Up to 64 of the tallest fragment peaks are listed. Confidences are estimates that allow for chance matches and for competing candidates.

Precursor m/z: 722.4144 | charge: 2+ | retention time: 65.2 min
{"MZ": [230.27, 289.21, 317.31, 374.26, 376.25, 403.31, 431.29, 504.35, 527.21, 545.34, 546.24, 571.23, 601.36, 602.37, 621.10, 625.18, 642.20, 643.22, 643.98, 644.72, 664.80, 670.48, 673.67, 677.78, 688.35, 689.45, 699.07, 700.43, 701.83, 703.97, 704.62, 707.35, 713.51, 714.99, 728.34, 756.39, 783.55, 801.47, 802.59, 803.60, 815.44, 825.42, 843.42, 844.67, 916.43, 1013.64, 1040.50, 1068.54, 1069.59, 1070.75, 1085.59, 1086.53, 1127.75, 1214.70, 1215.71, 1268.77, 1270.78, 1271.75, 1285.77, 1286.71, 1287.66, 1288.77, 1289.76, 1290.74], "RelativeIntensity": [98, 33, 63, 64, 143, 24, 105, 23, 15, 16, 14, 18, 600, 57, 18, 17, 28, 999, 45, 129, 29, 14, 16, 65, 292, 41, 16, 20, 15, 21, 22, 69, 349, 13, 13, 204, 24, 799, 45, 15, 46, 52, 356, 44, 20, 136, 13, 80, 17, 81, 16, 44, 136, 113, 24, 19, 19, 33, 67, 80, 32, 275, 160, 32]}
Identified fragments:
289.21 → a1
317.31 → b1
374.26 → b2
376.25 → y1
403.31 → a3
431.29 → b3
504.35 → y2
601.36 → y3
602.37 → y3 isotope
643.22 → b5
688.35 → y4
689.45 → y4 isotope
713.51 → parent-H2O++
756.39 → b6
783.55 → y5-H2O
801.47 → y5
802.59 → y5 isotope
815.44 → a7
825.42 → b7-H2O
843.42 → b7
1013.64 → y7
1068.54 → b9
1069.59 → b9 isotope
1070.75 → y8
1127.75 → y9
Rank 1: (tmt)-SGGPDLSPQK(tmt)
Conf.: secure, 99%
Precursor mass error: +0.5 ppm; Explained intensity: 74%; Protein: E3 ubiquitin-protein ligase (PAPYR_3188, A0ABQ8UN07); Taxon: Paratrimastix pyriformis; Measured neutral mass: 1442.814 Da

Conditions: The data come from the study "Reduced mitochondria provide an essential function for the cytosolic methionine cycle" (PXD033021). The sample originates from Paratrimastix pyriformis. Protein digestion was performed with trypsin. Instrument: Orbitrap Fusion (fragmentation by CID). Fragment masses are of low resolution, good to about 0.5 m/z.